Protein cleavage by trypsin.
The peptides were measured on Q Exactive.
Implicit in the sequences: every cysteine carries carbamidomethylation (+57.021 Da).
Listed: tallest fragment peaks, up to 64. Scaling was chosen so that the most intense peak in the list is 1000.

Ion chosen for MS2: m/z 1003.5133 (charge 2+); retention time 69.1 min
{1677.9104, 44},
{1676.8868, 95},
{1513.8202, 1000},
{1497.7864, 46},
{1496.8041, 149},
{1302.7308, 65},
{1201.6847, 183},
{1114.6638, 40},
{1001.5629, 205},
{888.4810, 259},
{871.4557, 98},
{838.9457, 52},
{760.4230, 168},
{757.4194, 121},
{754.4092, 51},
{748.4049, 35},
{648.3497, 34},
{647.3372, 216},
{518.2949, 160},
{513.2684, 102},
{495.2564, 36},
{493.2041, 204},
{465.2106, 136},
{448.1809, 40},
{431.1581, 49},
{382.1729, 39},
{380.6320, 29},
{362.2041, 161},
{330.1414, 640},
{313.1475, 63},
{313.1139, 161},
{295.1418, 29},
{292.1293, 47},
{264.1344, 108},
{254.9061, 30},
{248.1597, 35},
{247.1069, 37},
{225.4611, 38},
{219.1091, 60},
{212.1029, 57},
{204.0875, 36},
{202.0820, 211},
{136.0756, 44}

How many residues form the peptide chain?
18 amino acid residues.

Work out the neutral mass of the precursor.
2005.012 Da, from (m/z − 1.00728) × 2.

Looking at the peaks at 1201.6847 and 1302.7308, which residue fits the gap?
A gap of 101.0461 fits threonine (T), residue mass 101.0477.

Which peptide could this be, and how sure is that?
SNQYPNTSLIQIEGVNTK (confidence 99%)

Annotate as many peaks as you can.
immonium Y = 136.0756 | b2 = 202.0820 | internal PN = 212.1029 | y2 = 248.1597 | internal QY-CO = 264.1344 | internal QY = 292.1293 | b3-NH3 = 313.1139 | b3 = 330.1414 | y3 = 362.2041 | a4 = 465.2106 | b4 = 493.2041 | internal PNTSL = 513.2684 | y5 = 518.2949 | y6 = 647.3372 | y14-H2O²⁺ = 748.4049 | y14²⁺ = 757.4194 | y7 = 760.4230 | y15²⁺ = 838.9457 | y8-NH3 = 871.4557 | y8 = 888.4810 | y9 = 1001.5629 | y11 = 1201.6847 | y12 = 1302.7308 | y14-NH3 = 1496.8041 | y14 = 1513.8202 | y15 = 1676.8868